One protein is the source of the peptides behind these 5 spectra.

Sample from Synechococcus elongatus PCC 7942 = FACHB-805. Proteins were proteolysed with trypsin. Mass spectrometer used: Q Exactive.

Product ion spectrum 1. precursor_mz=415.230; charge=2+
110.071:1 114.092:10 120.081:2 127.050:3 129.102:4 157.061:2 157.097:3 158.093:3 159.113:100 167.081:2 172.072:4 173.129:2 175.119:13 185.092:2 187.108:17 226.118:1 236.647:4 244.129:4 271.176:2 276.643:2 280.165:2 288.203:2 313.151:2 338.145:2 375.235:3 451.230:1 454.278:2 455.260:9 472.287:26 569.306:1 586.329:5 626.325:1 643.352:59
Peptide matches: {"SVGNPSIR": "99%"}
Peak identities:
* 129.102 = int VG-CO
* 157.097 = int VG
* 158.093 = y_1-NH3
* 159.113 = a_2
* 167.081 = int PS-H2O
* 172.072 = int GN
* 175.119 = y_1
* 185.092 = int PS
* 187.108 = b_2
* 226.118 = b_3-H2O
* 236.647 = y_4(2+)
* 244.129 = b_3
* 271.176 = y_2-NH3
* 288.203 = y_2
* 375.235 = y_3
* 454.278 = y_4-H2O
* 455.260 = y_4-NH3
* 472.287 = y_4
* 569.306 = y_5-NH3
* 586.329 = y_5
* 626.325 = y_6-NH3
* 643.352 = y_6

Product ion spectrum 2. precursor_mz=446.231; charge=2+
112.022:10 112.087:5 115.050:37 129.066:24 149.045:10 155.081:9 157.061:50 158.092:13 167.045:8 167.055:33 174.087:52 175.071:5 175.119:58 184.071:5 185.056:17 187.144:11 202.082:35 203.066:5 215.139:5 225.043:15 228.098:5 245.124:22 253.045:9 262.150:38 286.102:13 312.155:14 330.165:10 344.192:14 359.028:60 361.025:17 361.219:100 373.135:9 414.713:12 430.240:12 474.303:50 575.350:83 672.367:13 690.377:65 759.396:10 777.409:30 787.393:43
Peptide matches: {"NSDTIVSR": "99%"}
Peak identities:
* 112.087 = imm. R-NH3
* 158.092 = y_1-NH3
* 174.087 = a_2
* 175.071 = int SD-CO
* 175.119 = y_1
* 184.071 = b_2-H2O
* 185.056 = b_2-NH3
* 187.144 = int TI-CO
* 202.082 = b_2
* 203.066 = int SD
* 215.139 = int TI
* 245.124 = y_2-NH3
* 262.150 = y_2
* 312.155 = int DTI-H2O
* 330.165 = int DTI
* 344.192 = y_3-NH3
* 361.219 = y_3
* 474.303 = y_4
* 575.350 = y_5
* 672.367 = y_6-H2O
* 690.377 = y_6
* 759.396 = y_7-H2O
* 777.409 = y_7

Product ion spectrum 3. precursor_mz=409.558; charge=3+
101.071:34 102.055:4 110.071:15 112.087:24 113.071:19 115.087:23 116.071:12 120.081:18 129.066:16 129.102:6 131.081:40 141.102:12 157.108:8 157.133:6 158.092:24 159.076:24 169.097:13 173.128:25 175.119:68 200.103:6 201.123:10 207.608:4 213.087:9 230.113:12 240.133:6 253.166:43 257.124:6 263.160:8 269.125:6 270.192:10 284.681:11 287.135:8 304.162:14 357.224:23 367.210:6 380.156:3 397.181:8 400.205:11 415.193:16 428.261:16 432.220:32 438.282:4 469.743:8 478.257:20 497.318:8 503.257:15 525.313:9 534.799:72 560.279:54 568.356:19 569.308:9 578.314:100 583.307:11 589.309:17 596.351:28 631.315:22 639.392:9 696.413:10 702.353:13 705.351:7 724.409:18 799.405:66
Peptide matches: {"ASLRPAAGAQER": "99%"}
Peak identities:
* 101.071 = imm. Q
* 102.055 = imm. E
* 112.087 = imm. R-NH3
* 129.066 = int AG
* 131.081 = a_2
* 141.102 = int PA-CO
* 157.108 = y_1-H2O
* 158.092 = y_1-NH3
* 159.076 = b_2
* 169.097 = int PA
* 173.128 = int SL-CO
* 175.119 = y_1
* 200.103 = int AQ
* 201.123 = int SL
* 207.608 = y_3-H2O(2+)
* 240.133 = int PAA
* 257.124 = int GAQ
* 263.160 = b_5(2+)
* 270.192 = int LR
* 287.135 = y_2-NH3
* 304.162 = y_2
* 357.224 = int SLR
* 400.205 = y_8(2+)
* 415.193 = y_3-NH3
* 428.261 = b_4
* 432.220 = y_3
* 438.282 = int LRPA
* 469.743 = y_9-NH3(2+)
* 478.257 = y_9(2+)
* 497.318 = a_5
* 503.257 = y_4
* 525.313 = b_5
* 534.799 = y_10(2+)
* 560.279 = y_5
* 568.356 = a_6
* 569.308 = y_11-H2O(2+)
* 578.314 = y_11(2+)
* 596.351 = b_6
* 631.315 = y_6
* 696.413 = a_8
* 702.353 = y_7
* 724.409 = b_8
* 799.405 = y_8

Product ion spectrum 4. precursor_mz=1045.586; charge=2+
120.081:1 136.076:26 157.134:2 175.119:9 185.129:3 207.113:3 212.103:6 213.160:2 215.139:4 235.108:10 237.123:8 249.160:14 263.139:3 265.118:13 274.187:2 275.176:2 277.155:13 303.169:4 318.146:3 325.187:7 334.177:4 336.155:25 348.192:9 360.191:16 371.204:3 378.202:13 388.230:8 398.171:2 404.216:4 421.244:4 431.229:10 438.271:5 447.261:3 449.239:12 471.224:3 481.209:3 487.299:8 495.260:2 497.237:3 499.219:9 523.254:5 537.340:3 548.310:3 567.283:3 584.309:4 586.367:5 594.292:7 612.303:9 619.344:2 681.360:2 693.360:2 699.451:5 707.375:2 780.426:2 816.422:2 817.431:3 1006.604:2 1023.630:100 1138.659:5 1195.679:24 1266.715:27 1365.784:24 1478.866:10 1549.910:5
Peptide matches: {"YITYAIVAGDPNILVVNVR": "99%"}
Peak identities:
* 136.076 = imm. Y
* 157.134 = int AI-CO
* 175.119 = y_1
* 185.129 = int AI
* 207.113 = int YA-CO
* 212.103 = int PN
* 213.160 = int IV
* 215.139 = int IT
* 235.108 = int YA
* 237.123 = int TY-CO
* 249.160 = a_2
* 265.118 = int TY
* 274.187 = y_2
* 277.155 = b_2
* 318.146 = int TYA-H2O
* 325.187 = int PNI
* 336.155 = int TYA
* 348.192 = int YAI
* 360.191 = b_3-H2O
* 371.204 = y_3-NH3
* 378.202 = b_3
* 388.230 = y_3
* 438.271 = int PNIL
* 447.261 = int YAIV
* 449.239 = int ITYA
* 487.299 = y_4
* 523.254 = b_4-H2O
* 537.340 = int PNILV
* 584.309 = a_5
* 586.367 = y_5
* 594.292 = b_5-H2O
* 612.303 = b_5
* 699.451 = y_6
* 707.375 = b_6-H2O
* 1006.604 = y_9-NH3
* 1023.630 = y_9
* 1138.659 = y_10
* 1195.679 = y_11
* 1266.715 = y_12
* 1365.784 = y_13
* 1478.866 = y_14
* 1549.910 = y_15

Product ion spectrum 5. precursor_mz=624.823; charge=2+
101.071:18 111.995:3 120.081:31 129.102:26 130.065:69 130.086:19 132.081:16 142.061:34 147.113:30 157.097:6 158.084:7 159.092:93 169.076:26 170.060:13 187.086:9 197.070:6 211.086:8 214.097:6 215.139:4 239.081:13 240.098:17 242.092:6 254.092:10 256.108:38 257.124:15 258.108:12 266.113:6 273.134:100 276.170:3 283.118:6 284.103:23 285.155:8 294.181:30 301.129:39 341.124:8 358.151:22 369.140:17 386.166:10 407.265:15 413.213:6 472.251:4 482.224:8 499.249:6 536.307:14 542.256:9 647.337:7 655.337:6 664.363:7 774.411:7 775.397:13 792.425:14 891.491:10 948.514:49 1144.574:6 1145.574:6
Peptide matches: {"NWGVQQELFK": "99%"}
Peak identities:
* 101.071 = imm. Q
* 120.081 = imm. F
* 129.102 = y_1-H2O
* 130.086 = y_1-NH3
* 147.113 = y_1
* 157.097 = int GV
* 159.092 = imm. W
* 240.098 = int QE-H2O
* 257.124 = int QQ
* 258.108 = int QE
* 273.134 = a_2
* 276.170 = y_2-H2O
* 283.118 = b_2-H2O
* 284.103 = b_2-NH3
* 285.155 = int GVQ
* 294.181 = y_2
* 301.129 = b_2
* 341.124 = b_3-NH3
* 358.151 = b_3
* 386.166 = int QQE
* 407.265 = y_3
* 413.213 = int GVQQ
* 499.249 = int QQEL
* 536.307 = y_4
* 647.337 = y_5-NH3
* 664.363 = y_5
* 774.411 = y_6-H2O
* 775.397 = y_6-NH3
* 792.425 = y_6
* 891.491 = y_7
* 948.514 = y_8

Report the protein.
Phycobiliprotein ApcE (apcE, P28035, Synechococcus sp.).

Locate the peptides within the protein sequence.
NSDTIVSR (63-70), YITYAIVAGDPNILVVNVR (168-186), NWGVQQELFK (416-425), SVGNPSIR (532-539), ASLRPAAGAQER (687-698).

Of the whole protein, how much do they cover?
Sequence coverage: 57/705 residues, 8%.